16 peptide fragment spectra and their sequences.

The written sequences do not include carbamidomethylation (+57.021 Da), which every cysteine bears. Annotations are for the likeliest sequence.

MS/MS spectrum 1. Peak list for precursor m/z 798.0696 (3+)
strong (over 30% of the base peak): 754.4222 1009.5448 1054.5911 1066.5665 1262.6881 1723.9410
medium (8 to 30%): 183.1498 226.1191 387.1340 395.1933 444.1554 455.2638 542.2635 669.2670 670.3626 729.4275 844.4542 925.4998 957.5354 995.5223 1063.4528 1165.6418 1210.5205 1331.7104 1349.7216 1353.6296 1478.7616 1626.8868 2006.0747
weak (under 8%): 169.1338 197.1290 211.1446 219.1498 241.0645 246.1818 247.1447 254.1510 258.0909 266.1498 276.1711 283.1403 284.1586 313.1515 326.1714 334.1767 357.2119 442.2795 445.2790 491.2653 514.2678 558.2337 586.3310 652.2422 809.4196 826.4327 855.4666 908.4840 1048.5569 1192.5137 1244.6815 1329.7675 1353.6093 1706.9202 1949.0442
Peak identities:
246.1818: y2 +VK
445.2790: y4 +AQ
729.4275: y8
844.4542: y9 +D
957.5354: y10 +I
1054.5911: y11 +P
1626.8868: y16
1723.9410: y17 +P
1949.0442: y19 +PQ
2006.0747: y20 +G
258.0909: b2 +CP
387.1340: b3 +E
444.1554: b4 +G
669.2670: b6 +PQ
1063.4528: b10
1210.5205: b11 +F
357.2119: y3-NH3
1706.9202: y17-NH3
652.2422: b6-NH3
1192.5137: b11-H2O
183.1498: PI-CO internal
211.1446: PI internal
226.1191: PQ internal
266.1498: PPA internal
276.1711: FK internal
283.1403: GPQ internal
326.1714: PID internal
395.1933: PPAE internal
491.2653: PQPPA internal
542.2635: PPAEF internal
Peptide matches: {"CPEGPQPPAEFKPIDGGGLAQVK": 0.99}
Error: -1.0 ppm

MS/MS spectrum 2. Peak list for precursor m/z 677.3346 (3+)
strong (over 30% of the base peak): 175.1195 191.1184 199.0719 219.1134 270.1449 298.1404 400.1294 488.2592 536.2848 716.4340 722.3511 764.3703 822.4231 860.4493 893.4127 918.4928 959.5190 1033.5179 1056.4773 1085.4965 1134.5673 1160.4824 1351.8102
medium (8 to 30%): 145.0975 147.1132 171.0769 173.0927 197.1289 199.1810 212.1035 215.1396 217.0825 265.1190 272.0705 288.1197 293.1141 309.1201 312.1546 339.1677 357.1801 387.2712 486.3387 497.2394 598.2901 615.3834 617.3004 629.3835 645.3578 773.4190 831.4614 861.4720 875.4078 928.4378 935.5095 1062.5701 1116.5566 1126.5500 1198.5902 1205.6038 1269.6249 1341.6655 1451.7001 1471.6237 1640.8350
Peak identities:
147.1132: y1 +K
645.3578: y5
773.4190: y6 +Q
860.4493: y7 +S
959.5190: y8 +V
212.1035: b3-H2O
497.2394: b6-H2O
Peptide matches: {"GTAEGVECGPLVSQQQLEK": 0.90}
Error: +1.6 ppm

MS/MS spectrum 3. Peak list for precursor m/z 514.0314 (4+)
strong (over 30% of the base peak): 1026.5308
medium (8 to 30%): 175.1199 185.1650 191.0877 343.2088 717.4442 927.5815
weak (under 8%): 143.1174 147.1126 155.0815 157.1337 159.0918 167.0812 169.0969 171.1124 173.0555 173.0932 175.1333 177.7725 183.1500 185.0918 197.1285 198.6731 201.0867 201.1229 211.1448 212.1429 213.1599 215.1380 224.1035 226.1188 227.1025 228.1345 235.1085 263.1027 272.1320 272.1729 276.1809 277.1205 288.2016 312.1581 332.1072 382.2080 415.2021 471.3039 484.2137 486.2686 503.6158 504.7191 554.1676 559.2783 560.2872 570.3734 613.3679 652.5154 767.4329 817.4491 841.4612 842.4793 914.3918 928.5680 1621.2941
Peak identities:
175.1199: y1 +R
343.2088: y3 +PA
471.3039: y4 +K
570.3734: y5 +V
717.4442: y6 +F
927.5815: y8 +PI
213.1599: b2 +IV
185.1650: a2
159.0918: W immonium
Peptide matches: {"IVDFAAEHGWPIFVKPAR": 0.90}
Error: +1.0 ppm

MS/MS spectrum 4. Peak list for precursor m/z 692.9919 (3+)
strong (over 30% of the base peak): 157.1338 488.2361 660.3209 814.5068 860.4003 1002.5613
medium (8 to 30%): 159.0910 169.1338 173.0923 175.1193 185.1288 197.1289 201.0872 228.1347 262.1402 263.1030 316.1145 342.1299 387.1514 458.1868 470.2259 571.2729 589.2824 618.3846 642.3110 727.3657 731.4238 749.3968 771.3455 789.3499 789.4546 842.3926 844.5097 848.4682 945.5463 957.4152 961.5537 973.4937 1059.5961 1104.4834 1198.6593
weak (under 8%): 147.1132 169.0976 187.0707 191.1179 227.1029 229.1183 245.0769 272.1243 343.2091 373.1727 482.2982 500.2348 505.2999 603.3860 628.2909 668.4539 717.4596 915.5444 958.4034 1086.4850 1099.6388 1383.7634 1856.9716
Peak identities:
147.1132: y1 +K
262.1402: y2 +D
488.2361: y4 +PE
589.2824: y5 +T
660.3209: y6 +A
860.4003: y8 +AE
973.4937: y9 +L
185.1288: b2 +AI
500.2348: b5 +ADE
571.2729: b6 +A
628.2909: b7 +G
727.3657: b8 +V
842.3926: b9 +D
957.4152: b10 +D
1104.4834: b11 +F
373.1727: y3-H2O
470.2259: y4-H2O
642.3110: y6-H2O
771.3455: y7-H2O
1086.4850: b11-H2O
157.1338: a2
173.0923: AT internal
187.0707: AD internal
201.0872: EA internal
227.1029: PE internal
228.1347: AGV internal
245.0769: DE internal
263.1030: DF internal
272.1243: GVD internal
316.1145: ADE internal
342.1299: PED internal
387.1514: ADEA internal
Peptide matches: {"AIADEAGVDDFLAEATPEDK": 0.99}
Error: +0.2 ppm

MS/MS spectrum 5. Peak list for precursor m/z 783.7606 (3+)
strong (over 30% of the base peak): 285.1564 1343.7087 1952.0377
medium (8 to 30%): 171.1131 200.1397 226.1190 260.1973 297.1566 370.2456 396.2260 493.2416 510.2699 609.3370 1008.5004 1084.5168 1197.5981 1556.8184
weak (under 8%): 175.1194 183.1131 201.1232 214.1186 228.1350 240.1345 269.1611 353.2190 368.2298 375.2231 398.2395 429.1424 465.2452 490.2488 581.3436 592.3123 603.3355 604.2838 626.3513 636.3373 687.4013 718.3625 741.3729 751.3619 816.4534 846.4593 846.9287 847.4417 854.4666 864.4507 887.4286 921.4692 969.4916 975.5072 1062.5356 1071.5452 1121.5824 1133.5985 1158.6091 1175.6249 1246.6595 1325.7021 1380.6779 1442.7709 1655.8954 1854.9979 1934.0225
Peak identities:
260.1973: y2 +LK
375.2231: y3 +D
490.2488: y4 +D
603.3355: y5 +I
718.3625: y6 +D
846.4593: y7 +K
975.5072: y8 +E
1062.5356: y9 +S
1175.6249: y10 +L
1246.6595: y11 +A
1343.7087: y12 +P
1442.7709: y13 +V
1556.8184: y14 +N
1655.8954: y15 +V
1854.9979: y18 +GAA
1952.0377: y19 +P
171.1131: b2 +GI
285.1564: b3 +N
398.2395: b4 +L
816.4534: b17²⁺
1325.7021: y12-H2O
1934.0225: y19-H2O
370.2456: a4
183.1131: LS-H2O internal
200.1397: IN-CO internal
201.1232: LS internal
214.1186: VN internal
226.1190: PGA internal
228.1350: IN internal
297.1566: PGAA internal
396.2260: PGAAV internal
510.2699: PGAAVN internal
626.3513: PALSEK internal
Peptide matches: {"GINLPGAAVNVPALSEKDIDDLK": 0.99}
Error: +0.5 ppm

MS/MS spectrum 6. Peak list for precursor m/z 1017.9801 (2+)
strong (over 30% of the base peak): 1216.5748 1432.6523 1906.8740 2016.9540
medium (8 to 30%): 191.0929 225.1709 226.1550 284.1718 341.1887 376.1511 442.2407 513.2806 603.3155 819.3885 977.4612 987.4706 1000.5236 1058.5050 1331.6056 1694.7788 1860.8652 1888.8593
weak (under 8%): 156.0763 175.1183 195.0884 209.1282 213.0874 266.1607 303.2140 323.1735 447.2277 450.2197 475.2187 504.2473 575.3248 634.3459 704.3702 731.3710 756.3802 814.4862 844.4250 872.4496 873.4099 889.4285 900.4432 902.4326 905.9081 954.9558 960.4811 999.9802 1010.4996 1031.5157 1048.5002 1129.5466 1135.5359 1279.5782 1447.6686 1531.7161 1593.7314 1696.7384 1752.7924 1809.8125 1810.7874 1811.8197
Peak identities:
284.1718: y2 +HK
442.2407: y4 +TG
513.2806: y5 +A
756.3802: y7 +GW
900.4432: y9 +GS
987.4706: y10 +S
1058.5050: y11 +A
1129.5466: y12 +A
1216.5748: y13 +S
1331.6056: y14 +D
1432.6523: y15 +T
1531.7161: y16 +V
1809.8125: y18 +DY
1906.8740: y19 +P
226.1550: b2 +KP
341.1887: b3 +D
504.2473: b4 +Y
603.3155: b5 +V
704.3702: b6 +T
819.3885: b7 +D
977.4612: b9 +SA
1048.5002: b10 +A
1135.5359: b11 +S
1279.5782: b13 +GS
1593.7314: b16 +GWA
1694.7788: b17 +T
1888.8593: b19 +GH
266.1607: y2-H2O
209.1282: b2-NH3
323.1735: b3-H2O
575.3248: a5
1860.8652: a19
195.0884: GH internal
213.0874: PD internal
376.1511: PDY internal
475.2187: PDYV internal
Peptide matches: {"KPDYVTDSAASGSGWATGHK": 0.99}
Error: +0.7 ppm

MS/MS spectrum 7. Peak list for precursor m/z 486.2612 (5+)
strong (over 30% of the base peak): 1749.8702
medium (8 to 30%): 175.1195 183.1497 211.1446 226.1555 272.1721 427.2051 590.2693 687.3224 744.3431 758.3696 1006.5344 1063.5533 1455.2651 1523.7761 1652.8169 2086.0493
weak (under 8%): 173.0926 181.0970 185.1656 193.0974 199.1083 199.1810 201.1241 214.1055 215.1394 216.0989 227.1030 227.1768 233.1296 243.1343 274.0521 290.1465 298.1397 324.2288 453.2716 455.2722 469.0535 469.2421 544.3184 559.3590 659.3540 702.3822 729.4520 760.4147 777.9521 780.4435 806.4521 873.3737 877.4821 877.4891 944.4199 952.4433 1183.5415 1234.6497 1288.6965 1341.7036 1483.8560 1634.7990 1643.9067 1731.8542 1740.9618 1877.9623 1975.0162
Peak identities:
175.1195: y1 +R
290.1465: y2 +D
427.2051: y3 +H
214.1055: y3²⁺
590.2693: y4 +Y
687.3224: y5 +P
744.3431: y6 +G
944.4199: y8 +AE
1183.5415: y11 +PAA
1523.7761: y14 +ALR
1652.8169: y15 +E
1749.8702: y16 +P
1877.9623: y17 +K
1975.0162: y18 +P
211.1446: b2 +PL
324.2288: b3 +L
453.2716: b4 +E
1483.8560: b14
777.9521: b15²⁺ +A
1740.9618: b17 +EG
1634.7990: y15-H2O
1731.8542: y16-H2O
2086.0493: y19-H2O
183.1497: a2
199.1083: EP-CO internal
199.1810: LL-CO internal
215.1394: LE-CO internal
226.1555: PK internal
227.1030: EP internal
227.1768: LL internal
243.1343: LE internal
298.1397: PEA internal
Peptide matches: {"PLLEPKPEALRPAAAEGPYHDR": 0.99}
Error: -0.4 ppm

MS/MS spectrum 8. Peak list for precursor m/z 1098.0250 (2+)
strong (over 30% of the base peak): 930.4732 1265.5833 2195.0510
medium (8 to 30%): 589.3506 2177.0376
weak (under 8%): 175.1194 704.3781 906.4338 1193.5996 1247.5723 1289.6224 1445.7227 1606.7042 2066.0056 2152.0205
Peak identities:
175.1194: y1 +R
589.3506: y5
704.3781: y6 +D
930.4732: y8 +PE
1289.6224: y11 +PFD
1445.7227: y12 +R
2066.0056: y18
906.4338: b8
1265.5833: b11 +PFD
1606.7042: b14 +PED
1247.5723: b11-H2O
2195.0510: prec
Peptide matches: {"ELYTGGERPFDPEDLVMAR": 0.90}
Error: -0.5 ppm

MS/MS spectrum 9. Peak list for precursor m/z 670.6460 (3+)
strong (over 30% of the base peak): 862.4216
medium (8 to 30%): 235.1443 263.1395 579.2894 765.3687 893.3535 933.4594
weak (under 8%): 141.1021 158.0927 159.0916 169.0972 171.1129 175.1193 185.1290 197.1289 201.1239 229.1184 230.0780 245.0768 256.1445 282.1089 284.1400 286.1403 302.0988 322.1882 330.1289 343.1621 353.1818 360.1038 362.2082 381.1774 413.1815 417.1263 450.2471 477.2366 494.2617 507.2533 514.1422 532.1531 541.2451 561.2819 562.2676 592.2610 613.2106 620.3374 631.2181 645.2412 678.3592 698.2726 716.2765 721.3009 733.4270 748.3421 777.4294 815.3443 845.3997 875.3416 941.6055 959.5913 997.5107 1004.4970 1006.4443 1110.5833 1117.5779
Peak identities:
175.1193: y1 +R
322.1882: y2 +F
450.2471: y3 +Q
579.2894: y4 +E
765.3687: y5 +W
862.4216: y6 +P
933.4594: y7 +A
1004.4970: y8 +A
1117.5779: y9 +L
263.1395: b2 +YV
362.2082: b3 +V
477.2366: b4 +D
592.2610: b5 +D
721.3009: b6 +E
893.3535: b8 +GD
1006.4443: b9 +L
158.0927: y1-NH3
561.2819: y4-H2O
562.2676: y4-NH3
748.3421: y5-NH3
845.3997: y6-NH3
875.3416: b8-H2O
235.1443: a2
141.1021: AP-CO internal
169.0972: AP internal
185.1290: LA internal
201.1239: DL-CO internal
229.1184: DL internal
245.0768: DE internal
256.1445: PW-CO internal
284.1400: PW internal
286.1403: GDL internal
302.0988: DEG internal
330.1289: VDD internal
360.1038: DDE internal
413.1815: PWE internal
417.1263: DDEG internal
541.2451: PWEQ internal
159.0916: W immonium
Peptide matches: {"YVVDDEGDLAAPWEQFR": 0.99}
Error: -0.2 ppm

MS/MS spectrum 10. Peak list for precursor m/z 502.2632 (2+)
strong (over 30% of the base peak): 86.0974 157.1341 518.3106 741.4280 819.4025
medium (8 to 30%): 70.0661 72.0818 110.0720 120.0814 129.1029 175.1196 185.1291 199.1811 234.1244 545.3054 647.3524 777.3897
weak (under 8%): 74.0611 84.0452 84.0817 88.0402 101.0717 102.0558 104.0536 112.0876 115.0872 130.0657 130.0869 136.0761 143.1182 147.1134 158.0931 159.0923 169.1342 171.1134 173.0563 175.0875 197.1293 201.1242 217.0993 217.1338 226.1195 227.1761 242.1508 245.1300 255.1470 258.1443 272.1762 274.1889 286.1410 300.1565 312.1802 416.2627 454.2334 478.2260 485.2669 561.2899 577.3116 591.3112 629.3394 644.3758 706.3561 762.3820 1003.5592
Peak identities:
175.1196: y1 +R
274.1889: y2 +V
518.3106: y4 +PF
647.3524: y5 +E
762.3820: y6 +D
819.4025: y7 +G
185.1291: b2 +AL
242.1508: b3 +G
158.0931: y1-NH3
629.3394: y5-H2O
157.1341: a2
143.1182: LG-CO internal
171.1134: LG internal
173.0563: GD internal
217.1338: PF-CO internal
245.1300: PF internal
286.1410: LGD internal
70.0661: P immonium
72.0818: V immonium
84.0452: E-H2O immonium
86.0974: L/I immonium
88.0402: D immonium
102.0558: E immonium
112.0876: R-NH3 immonium
120.0814: F immonium
Peptide matches: {"ALGDEPFVR": 0.99}
Error: -1.6 ppm

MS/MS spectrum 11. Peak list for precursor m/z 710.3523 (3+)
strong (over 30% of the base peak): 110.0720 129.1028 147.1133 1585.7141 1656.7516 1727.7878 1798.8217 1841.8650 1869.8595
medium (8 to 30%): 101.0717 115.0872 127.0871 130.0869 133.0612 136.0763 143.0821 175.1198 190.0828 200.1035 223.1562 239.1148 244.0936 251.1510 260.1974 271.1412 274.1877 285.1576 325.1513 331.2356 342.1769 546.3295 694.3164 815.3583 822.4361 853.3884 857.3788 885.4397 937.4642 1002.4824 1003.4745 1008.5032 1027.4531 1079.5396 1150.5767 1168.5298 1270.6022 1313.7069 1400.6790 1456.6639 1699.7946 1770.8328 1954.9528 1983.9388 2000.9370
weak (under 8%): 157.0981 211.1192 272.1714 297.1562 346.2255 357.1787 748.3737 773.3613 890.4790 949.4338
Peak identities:
147.1133: y1 +K
260.1974: y2 +L
331.2356: y3 +A
815.3583: b7
1270.6022: b11
1456.6639: b13 +GE
1585.7141: b14 +E
1656.7516: b15 +A
1727.7878: b16 +A
1798.8217: b17 +A
1869.8595: b18 +A
129.1028: y1-H2O
130.0869: y1-NH3
211.1192: b2-NH3
1699.7946: a16
1770.8328: a17
1841.8650: a18
244.0936: GEG internal
285.1576: AAAA internal
Peptide matches: {"AREEAEELRGEGEEAAAALK": 0.90}
Error: -2.1 ppm

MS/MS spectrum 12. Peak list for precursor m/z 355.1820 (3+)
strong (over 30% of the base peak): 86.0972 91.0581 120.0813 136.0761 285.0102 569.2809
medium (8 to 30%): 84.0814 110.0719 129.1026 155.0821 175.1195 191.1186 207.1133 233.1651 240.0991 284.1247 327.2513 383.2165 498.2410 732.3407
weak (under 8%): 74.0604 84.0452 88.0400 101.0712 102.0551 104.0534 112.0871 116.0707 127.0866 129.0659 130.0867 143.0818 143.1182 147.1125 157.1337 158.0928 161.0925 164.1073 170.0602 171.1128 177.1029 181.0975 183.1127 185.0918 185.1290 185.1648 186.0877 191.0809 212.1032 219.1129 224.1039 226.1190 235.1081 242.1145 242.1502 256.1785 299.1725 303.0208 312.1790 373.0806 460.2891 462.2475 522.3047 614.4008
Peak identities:
175.1195: y1 +R
312.1790: y2 +H
383.2165: y3 +A
498.2410: y4 +D
569.2809: y5 +A
732.3407: y6 +Y
158.0928: y1-NH3
233.1651: a2
191.1186: FA-CO internal
207.1133: AY-CO internal
219.1129: FA internal
235.1081: AY internal
86.0972: L/I immonium
88.0400: D immonium
110.0719: H immonium
112.0871: R-NH3 immonium
120.0813: F immonium
136.0761: Y immonium
Peptide matches: {"LFAYADAHR": 0.99}
Error: -0.5 ppm

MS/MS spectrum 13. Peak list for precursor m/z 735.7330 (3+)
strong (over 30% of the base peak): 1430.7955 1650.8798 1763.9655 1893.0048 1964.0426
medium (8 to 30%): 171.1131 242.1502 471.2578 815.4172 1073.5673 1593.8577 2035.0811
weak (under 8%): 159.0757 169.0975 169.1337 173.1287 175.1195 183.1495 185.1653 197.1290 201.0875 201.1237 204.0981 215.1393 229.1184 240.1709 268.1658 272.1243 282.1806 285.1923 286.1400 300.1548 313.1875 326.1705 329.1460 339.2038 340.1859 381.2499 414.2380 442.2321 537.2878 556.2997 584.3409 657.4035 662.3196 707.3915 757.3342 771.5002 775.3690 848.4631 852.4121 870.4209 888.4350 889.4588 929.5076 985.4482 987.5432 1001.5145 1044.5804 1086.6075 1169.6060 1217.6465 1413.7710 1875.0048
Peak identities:
175.1195: y1 +R
848.4631: y8
1430.7955: y13
1593.8577: y14 +Y
1650.8798: y15 +G
1763.9655: y16 +I
1893.0048: y17 +E
1964.0426: y18 +A
2035.0811: y19 +A
171.1131: b2 +GI
242.1502: b3 +A
313.1875: b4 +A
442.2321: b5 +E
1086.6075: y10-NH3
1217.6465: y11-NH3
1413.7710: y13-NH3
707.3915: y13-NH3²⁺
1875.0048: y17-H2O
285.1923: a4
414.2380: a5
169.1337: PV-CO internal
197.1290: PV internal
201.0875: AE internal
272.1243: AAE internal
300.1548: EIG internal
Peptide matches: {"GIAAEIGYPVMVRPSYVLGGR": 0.99}
Error: -0.2 ppm

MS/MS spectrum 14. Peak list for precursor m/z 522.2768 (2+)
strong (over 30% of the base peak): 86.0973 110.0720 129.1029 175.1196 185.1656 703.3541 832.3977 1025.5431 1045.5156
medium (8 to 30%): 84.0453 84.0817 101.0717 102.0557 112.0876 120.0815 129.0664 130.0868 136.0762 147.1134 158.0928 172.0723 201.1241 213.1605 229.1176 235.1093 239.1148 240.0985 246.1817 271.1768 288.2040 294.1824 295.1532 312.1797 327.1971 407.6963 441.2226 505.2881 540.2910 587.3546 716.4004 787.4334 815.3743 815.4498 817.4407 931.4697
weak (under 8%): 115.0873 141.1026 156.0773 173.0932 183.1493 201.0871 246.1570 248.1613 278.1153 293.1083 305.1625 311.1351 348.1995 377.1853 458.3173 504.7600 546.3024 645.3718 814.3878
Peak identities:
175.1196: y1 +R
288.2040: y2 +I
458.3173: y4 +AV
587.3546: y5 +E
294.1824: y5²⁺
716.4004: y6 +E
787.4334: y7 +A
158.0928: y1-NH3
271.1768: y2-NH3
239.1148: b2-H2O
240.0985: b2-NH3
311.1351: b3-NH3
101.0717: a1
84.0453: E-H2O immonium
86.0973: L/I immonium
102.0557: E immonium
112.0876: R-NH3 immonium
Peptide matches: {"QQAEEAVIR": 0.99}
Error: -1.6 ppm

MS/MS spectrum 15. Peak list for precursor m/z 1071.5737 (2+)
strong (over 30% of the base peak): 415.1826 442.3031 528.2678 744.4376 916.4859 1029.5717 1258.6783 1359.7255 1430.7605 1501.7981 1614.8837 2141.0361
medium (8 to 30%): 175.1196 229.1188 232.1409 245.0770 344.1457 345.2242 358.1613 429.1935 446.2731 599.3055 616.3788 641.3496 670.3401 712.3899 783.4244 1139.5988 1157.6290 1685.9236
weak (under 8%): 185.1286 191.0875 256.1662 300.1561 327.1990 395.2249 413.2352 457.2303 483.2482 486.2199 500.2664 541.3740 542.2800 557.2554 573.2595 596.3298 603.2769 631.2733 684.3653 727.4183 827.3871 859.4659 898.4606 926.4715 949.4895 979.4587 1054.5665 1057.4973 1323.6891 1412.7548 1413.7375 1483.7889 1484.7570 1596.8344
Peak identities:
175.1196: y1 +R
232.1409: y2 +G
345.2242: y3 +L
446.2731: y4 +T
616.3788: y6 +GL
744.4376: y7 +Q
859.4659: y8 +D
916.4859: y9 +G
1029.5717: y10 +I
1157.6290: y11 +Q
1258.6783: y12 +T
1359.7255: y13 +T
1430.7605: y14 +A
1501.7981: y15 +A
1614.8837: y16 +L
1685.9236: y17 +A
229.1188: b2 +ID
358.1613: b3 +E
457.2303: b4 +V
528.2678: b5 +A
641.3496: b6 +L
712.3899: b7 +A
783.4244: b8 +A
727.4183: y7-NH3
1412.7548: y14-H2O
1413.7375: y14-NH3
1483.7889: y15-H2O
185.1286: AL internal
245.0770: DE internal
256.1662: ALA internal
300.1561: EVA internal
344.1457: DEV internal
415.1826: DEVA internal
Peptide matches: {"IDEVALAATTQIGDQGLTLGR": 0.99}
Error: +0.0 ppm

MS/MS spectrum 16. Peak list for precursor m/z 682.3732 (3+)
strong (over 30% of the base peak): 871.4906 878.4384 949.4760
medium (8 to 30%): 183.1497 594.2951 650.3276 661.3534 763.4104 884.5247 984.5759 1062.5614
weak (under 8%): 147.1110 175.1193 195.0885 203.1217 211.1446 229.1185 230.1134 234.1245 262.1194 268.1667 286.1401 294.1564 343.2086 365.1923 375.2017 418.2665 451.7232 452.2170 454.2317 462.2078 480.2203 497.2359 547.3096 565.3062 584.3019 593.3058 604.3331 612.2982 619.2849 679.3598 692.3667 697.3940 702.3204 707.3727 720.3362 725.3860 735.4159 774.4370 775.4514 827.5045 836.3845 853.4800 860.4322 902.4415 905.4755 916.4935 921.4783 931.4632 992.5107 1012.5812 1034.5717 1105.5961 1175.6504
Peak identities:
175.1193: y1 +R
827.5045: y7
884.5247: y8 +G
1012.5812: y9 +Q
619.2849: b6
720.3362: b7 +T
702.3204: b7-H2O
902.4415: b9-H2O
451.7232: b9-H2O²⁺
Peptide matches: {"HTPDPATVTLQGPLTDLLR": 0.90}
Error: +1.2 ppm

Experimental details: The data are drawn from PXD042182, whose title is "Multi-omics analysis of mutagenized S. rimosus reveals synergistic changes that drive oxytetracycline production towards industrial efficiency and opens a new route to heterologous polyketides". The sample originates from Streptomyces rimosus subsp. rimosus. Proteins were subjected to digestion with trypsin. The peptides were measured on Q Exactive HF. Processing: isotope clusters collapsed and converted to charge 1; other peaks left as measured.